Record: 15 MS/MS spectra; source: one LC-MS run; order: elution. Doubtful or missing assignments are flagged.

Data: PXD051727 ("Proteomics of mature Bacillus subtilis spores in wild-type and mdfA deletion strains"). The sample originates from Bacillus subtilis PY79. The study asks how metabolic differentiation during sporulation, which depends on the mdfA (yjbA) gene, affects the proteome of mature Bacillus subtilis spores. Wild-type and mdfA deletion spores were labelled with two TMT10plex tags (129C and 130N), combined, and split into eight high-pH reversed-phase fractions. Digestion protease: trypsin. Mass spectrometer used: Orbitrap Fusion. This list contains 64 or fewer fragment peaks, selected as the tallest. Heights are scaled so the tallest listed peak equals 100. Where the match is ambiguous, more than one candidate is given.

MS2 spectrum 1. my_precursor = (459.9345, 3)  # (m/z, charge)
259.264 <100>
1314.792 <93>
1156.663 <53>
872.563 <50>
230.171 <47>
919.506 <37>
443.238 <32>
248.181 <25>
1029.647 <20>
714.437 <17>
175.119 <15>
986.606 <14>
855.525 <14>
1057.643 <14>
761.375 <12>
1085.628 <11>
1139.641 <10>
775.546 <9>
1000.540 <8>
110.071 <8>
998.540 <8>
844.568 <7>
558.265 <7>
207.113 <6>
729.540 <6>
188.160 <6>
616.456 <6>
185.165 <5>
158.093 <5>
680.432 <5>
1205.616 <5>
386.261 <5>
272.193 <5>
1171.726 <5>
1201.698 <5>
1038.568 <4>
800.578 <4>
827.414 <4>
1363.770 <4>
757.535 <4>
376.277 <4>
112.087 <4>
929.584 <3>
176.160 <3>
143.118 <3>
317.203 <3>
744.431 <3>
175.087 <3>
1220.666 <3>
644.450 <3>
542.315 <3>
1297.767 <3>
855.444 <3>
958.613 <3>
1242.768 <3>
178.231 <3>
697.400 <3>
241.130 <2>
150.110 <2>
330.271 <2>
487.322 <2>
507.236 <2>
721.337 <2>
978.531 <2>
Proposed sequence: unassigned

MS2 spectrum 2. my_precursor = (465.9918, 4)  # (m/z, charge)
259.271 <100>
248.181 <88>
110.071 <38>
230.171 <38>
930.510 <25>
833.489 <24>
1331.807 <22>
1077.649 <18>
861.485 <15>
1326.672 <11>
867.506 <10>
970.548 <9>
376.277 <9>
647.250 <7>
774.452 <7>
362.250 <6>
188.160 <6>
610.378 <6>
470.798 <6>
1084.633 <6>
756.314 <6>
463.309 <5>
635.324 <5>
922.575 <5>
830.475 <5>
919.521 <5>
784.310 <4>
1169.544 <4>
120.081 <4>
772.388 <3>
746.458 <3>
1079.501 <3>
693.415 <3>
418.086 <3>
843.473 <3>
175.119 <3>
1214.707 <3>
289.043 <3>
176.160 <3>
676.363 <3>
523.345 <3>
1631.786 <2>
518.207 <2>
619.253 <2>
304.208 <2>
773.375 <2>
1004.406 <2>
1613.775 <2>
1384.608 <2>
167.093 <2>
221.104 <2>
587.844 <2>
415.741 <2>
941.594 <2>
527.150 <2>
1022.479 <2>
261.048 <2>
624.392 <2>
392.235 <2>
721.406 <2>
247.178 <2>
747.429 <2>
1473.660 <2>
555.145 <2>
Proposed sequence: not identified

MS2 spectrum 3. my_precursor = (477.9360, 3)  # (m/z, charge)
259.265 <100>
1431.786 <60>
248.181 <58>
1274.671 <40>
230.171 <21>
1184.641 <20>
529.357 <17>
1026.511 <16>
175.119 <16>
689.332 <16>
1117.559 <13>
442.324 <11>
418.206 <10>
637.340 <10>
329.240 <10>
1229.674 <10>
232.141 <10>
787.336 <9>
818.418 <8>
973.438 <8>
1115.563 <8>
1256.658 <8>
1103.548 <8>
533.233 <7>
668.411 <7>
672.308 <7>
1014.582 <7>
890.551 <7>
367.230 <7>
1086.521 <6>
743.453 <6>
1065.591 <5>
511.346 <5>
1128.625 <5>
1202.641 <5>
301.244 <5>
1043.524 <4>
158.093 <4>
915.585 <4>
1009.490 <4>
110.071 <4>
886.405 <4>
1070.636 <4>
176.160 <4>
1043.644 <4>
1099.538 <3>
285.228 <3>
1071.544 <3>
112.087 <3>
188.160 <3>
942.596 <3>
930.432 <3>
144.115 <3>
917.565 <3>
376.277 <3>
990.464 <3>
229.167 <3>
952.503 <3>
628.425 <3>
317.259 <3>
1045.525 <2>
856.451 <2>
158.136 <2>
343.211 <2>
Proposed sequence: no confident match

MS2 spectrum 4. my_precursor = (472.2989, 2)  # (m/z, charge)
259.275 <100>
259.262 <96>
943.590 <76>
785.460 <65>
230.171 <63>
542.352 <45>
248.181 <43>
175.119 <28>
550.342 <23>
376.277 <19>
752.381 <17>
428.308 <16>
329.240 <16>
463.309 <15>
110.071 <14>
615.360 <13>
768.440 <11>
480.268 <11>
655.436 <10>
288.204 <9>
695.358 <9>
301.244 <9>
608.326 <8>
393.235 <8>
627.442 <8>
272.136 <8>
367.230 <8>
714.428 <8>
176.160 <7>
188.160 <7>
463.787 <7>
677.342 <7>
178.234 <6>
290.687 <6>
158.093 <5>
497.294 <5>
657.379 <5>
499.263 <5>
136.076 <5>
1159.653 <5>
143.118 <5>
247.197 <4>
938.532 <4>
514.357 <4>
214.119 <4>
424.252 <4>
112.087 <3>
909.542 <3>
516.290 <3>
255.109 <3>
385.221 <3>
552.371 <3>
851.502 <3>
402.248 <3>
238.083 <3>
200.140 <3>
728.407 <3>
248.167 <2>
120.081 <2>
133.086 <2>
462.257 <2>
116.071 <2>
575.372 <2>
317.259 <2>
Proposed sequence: [TMT6plex]-LGAAINR - outside chance, 35%
Labelled peaks: [(175.119, "y1"), (402.248, "y3"), (542.352, "b4"), (655.436, "b5"), (158.093, "y1-NH3"), (272.136, "y2-NH3"), (385.221, "y3-NH3"), (514.357, "a4"), (627.442, "a5"), (463.787, "prec-NH3++"), (943.590, "prec"), (112.087, "R-NH3 immonium"), (230.171, "intact tag")]

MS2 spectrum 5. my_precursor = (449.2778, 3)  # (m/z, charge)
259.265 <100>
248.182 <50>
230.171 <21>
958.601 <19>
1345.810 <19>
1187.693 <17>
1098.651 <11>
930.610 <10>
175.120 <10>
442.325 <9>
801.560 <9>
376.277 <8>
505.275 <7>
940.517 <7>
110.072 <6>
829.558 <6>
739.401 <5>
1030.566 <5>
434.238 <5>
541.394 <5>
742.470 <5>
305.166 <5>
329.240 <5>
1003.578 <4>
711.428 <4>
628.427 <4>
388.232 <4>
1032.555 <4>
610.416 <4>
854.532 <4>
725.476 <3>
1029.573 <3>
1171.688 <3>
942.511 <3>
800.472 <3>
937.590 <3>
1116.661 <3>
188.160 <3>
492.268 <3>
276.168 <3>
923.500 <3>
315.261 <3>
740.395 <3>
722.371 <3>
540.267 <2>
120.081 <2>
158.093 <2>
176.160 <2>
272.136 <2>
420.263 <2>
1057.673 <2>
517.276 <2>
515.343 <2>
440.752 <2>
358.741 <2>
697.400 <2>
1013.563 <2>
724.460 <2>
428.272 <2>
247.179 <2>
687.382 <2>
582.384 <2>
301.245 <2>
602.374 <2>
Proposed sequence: [TMT6plex]-IEK[TMT6plex]ENVR - uncertain, 55%
Labelled peaks: [(175.120, "y1"), (388.232, "y3"), (517.276, "y4"), (1003.578, "y6"), (829.558, "b3"), (958.601, "b4"), (158.093, "y1-NH3"), (315.261, "a1"), (801.560, "a3"), (930.610, "a4"), (230.171, "intact tag")]

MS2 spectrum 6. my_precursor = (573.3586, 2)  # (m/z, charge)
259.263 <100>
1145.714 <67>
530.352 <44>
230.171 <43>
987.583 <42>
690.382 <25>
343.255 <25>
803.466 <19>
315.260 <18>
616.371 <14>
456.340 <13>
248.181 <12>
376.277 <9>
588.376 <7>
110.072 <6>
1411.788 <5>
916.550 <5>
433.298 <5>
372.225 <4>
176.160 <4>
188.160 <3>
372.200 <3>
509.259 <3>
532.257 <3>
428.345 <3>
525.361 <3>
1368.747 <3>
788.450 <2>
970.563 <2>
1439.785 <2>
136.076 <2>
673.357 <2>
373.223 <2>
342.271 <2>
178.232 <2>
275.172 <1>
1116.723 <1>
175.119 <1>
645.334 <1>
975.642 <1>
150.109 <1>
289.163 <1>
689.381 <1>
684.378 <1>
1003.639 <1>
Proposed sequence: no peptide assigned

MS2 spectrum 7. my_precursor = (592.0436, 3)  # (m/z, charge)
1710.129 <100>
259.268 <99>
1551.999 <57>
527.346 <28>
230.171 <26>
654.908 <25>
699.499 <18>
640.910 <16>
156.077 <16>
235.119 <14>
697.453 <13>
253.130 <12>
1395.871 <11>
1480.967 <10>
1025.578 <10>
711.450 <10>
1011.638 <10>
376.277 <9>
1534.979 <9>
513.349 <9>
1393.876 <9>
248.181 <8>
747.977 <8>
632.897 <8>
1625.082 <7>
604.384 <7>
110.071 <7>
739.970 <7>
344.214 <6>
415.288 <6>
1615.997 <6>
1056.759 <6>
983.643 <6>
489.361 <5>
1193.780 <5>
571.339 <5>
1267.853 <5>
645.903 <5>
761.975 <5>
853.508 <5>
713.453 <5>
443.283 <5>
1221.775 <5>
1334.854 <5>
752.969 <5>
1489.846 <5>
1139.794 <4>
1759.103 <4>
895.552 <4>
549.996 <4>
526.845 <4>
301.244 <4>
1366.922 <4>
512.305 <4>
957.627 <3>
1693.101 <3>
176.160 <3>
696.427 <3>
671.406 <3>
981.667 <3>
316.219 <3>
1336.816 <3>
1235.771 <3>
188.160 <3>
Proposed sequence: [TMT6plex]-NVQM[Oxidation]K[TMT6plex]PILK[TMT6plex] - probable, 90%
Cleavages seen: 7 of 8
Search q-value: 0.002
From protein: UPF0749 protein YlxW (ylxW, C0SPA3)
Labelled peaks: [(376.277, "y1"), (489.361, "y2"), (699.499, "y4"), (1056.759, "y5"), (344.214, "b1"), (443.283, "b2"), (571.339, "b3"), (1139.794, "y6-CH4SO"), (1267.853, "y7-CH4SO"), (1366.922, "y8-CH4SO"), (1011.638, "b5-CH4SO"), (1221.775, "b7-CH4SO"), (1334.854, "b8-CH4SO"), (316.219, "a1"), (415.288, "a2"), (230.171, "intact tag")]

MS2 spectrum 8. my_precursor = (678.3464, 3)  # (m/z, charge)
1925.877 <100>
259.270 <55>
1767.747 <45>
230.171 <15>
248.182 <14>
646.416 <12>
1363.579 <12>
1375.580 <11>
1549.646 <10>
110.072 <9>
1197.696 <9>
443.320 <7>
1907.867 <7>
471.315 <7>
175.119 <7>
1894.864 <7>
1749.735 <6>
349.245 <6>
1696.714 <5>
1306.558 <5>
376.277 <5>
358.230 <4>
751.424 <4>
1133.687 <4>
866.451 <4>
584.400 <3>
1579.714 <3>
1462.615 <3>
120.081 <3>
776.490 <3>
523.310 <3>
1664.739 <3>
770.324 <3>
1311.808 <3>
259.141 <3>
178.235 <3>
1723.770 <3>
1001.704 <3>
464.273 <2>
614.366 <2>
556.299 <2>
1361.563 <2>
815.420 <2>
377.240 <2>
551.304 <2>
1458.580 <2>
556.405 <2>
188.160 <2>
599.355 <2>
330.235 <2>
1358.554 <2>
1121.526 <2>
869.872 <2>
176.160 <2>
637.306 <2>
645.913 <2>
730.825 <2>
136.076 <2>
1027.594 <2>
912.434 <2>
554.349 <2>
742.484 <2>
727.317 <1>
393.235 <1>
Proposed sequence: unassigned

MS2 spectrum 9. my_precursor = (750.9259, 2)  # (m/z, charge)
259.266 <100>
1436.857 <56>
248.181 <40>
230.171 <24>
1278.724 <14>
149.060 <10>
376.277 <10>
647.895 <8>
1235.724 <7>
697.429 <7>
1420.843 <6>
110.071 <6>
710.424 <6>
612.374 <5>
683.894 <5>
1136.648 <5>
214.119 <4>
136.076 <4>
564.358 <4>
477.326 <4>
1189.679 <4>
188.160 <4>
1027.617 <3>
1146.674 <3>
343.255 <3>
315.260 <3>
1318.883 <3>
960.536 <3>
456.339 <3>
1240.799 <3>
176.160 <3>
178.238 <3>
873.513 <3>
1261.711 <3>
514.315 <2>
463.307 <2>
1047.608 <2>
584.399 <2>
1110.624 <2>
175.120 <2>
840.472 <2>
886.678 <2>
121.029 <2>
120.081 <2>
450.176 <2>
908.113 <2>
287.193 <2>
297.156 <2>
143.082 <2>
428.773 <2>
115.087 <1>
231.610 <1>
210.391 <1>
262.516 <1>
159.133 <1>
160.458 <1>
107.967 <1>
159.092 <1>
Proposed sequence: unidentified

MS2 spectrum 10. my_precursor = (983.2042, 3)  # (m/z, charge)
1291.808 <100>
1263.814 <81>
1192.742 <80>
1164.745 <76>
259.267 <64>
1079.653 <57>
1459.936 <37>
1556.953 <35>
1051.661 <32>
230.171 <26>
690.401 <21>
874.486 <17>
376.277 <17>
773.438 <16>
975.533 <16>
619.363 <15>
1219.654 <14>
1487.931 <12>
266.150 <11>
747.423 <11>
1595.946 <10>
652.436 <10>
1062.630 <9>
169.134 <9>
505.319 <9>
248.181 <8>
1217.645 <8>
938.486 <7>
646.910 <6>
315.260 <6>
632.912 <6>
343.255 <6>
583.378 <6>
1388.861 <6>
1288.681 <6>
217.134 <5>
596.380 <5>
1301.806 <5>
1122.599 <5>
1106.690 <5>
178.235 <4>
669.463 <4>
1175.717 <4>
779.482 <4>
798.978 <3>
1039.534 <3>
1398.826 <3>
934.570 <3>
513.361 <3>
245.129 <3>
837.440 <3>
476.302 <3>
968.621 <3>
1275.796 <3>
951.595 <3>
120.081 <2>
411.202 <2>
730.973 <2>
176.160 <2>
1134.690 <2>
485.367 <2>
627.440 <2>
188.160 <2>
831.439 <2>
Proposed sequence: no reliable match

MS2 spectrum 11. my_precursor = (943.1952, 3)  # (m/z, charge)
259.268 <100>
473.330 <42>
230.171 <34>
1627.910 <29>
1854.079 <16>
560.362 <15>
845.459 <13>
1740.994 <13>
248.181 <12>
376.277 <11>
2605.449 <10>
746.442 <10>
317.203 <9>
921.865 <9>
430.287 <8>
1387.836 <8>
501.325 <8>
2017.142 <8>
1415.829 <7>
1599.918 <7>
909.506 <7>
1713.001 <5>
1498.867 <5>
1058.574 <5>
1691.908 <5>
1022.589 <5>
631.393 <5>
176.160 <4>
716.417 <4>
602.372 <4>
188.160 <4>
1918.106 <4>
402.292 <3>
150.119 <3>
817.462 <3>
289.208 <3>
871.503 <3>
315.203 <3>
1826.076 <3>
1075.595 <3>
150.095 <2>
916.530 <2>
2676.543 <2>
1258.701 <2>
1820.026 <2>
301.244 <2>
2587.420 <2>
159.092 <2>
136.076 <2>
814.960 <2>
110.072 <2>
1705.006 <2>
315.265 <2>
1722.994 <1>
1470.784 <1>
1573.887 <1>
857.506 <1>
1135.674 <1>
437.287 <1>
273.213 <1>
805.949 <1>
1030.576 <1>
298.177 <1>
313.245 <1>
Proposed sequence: no peptide assigned

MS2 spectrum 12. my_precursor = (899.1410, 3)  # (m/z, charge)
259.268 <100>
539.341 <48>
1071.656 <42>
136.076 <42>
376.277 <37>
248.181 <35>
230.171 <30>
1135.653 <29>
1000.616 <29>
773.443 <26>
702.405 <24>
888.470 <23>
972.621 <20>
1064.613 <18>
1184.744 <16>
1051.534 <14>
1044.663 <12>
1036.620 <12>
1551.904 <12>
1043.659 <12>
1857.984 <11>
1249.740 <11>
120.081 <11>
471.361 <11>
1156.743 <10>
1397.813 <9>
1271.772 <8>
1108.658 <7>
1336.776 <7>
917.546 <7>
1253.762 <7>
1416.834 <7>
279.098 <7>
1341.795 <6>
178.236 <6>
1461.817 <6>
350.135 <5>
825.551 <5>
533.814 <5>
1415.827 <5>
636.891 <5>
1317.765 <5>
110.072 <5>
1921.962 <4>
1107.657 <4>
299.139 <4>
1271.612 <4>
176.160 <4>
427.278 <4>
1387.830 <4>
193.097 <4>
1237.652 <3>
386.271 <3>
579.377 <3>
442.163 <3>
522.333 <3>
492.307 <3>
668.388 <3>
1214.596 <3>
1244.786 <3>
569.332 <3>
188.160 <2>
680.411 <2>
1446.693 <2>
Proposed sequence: unassigned
Seems to contain ions of: [TMT6plex]-RIM[Oxidation]LGTFALSSGYYDAYYK[TMT6plex] (3+, m/z 898.47): y1 376.277, y2 539.341, y3 702.405, y4 773.443, y5 888.470, b6 917.546, y6 1051.534, b7 1064.613, b8 1135.653, y7 1214.596, y8 1271.612

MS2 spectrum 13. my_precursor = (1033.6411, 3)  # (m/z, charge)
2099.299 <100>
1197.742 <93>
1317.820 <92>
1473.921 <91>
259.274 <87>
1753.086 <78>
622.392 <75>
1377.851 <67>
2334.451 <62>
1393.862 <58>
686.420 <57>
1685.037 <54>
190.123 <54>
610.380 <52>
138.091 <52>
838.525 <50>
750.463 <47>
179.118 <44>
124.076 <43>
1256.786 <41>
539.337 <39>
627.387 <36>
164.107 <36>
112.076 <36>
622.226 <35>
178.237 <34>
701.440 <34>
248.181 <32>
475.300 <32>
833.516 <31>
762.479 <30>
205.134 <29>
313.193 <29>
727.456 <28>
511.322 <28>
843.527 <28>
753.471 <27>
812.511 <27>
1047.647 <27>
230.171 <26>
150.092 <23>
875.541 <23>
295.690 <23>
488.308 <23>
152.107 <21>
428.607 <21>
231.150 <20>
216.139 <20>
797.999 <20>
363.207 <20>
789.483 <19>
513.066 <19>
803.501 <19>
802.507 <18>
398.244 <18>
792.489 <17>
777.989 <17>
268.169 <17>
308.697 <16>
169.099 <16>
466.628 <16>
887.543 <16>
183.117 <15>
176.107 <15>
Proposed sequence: no confident match

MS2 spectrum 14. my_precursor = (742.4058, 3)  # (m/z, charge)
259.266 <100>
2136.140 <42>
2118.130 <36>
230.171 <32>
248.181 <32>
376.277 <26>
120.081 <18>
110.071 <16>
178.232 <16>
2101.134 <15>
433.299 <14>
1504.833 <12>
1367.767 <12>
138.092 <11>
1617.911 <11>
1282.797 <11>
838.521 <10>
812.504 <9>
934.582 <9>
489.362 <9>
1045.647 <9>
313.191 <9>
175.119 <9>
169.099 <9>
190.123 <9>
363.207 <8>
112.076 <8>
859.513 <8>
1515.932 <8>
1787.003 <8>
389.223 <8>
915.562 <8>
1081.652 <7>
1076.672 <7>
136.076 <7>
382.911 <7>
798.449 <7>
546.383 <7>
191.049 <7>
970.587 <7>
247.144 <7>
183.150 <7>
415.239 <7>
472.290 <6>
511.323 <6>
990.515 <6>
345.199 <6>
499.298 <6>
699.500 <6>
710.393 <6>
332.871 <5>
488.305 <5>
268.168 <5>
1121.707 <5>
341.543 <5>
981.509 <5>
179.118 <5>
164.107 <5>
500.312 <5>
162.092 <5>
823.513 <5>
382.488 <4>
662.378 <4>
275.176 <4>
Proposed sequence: no confident match

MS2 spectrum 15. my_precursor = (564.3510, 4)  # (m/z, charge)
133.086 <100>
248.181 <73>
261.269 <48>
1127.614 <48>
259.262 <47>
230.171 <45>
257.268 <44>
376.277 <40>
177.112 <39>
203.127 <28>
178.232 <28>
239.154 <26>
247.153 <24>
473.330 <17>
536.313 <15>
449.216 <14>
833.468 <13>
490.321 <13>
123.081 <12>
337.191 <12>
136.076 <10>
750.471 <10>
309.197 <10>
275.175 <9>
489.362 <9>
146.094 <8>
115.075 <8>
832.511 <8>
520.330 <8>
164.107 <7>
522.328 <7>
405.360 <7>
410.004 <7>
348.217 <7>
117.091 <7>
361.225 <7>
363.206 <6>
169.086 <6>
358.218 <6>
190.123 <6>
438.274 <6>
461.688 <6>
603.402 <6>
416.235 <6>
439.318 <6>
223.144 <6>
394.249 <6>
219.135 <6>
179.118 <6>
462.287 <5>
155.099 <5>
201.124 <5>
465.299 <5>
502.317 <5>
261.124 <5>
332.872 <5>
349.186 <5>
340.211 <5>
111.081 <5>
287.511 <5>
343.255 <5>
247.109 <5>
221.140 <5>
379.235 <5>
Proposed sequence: unassigned